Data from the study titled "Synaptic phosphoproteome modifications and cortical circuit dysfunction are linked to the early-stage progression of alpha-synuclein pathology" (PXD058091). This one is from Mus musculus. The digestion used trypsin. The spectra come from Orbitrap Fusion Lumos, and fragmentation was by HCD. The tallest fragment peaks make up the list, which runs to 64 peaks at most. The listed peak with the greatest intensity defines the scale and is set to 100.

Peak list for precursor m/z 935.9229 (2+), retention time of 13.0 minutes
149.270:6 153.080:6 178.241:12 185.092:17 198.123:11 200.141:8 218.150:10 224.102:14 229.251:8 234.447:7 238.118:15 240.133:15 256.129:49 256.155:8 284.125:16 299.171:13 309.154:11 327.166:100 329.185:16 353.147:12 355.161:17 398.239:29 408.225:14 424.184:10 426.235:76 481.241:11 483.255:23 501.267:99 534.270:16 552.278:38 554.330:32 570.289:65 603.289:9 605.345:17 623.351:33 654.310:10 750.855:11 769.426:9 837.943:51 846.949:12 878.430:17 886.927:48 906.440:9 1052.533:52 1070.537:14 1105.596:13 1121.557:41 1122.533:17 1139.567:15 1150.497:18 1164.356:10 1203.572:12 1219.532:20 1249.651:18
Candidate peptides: {"SPAAVKS[+79.9663]PGEAKS[+79.9663]PGEAK": "very strong"}
Modifications: phosphorylation on S7 and phosphorylation on S13
Molecular formula: C73H125N21O32P2
Share of listed intensity explained: 65%
Cleavages seen: 8 of 17
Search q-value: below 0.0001
Neutral mass: 1869.831 Da
Assignments: 327.166 -> b(4), 501.267 -> y(5), 426.235 -> b(5), 570.289 -> y(6)-H3PO4, 1052.533 -> y(11)-H3PO4, 256.129 -> b(3), 886.927 -> prec-H3PO4++, 623.351 -> b(7)-H3PO4, 554.330 -> b(6), 398.239 -> a(5), 483.255 -> y(5)-H2O, 1219.532 -> y(12)-H3PO4, 355.161 -> internal PGEA, 185.092 -> b(2), 329.185 -> y(3)-H2O, 284.125 -> internal PGE, 240.133 -> internal PAA, 238.118 -> b(3)-H2O, 408.225 -> b(5)-H2O, 1105.596 -> b(12)-H3PO4, 299.171 -> a(4), 1203.572 -> b(12), 309.154 -> b(4)-H2O, 218.150 -> y(2), 769.426 -> y(8)-H3PO4, 200.141 -> y(2)-H2O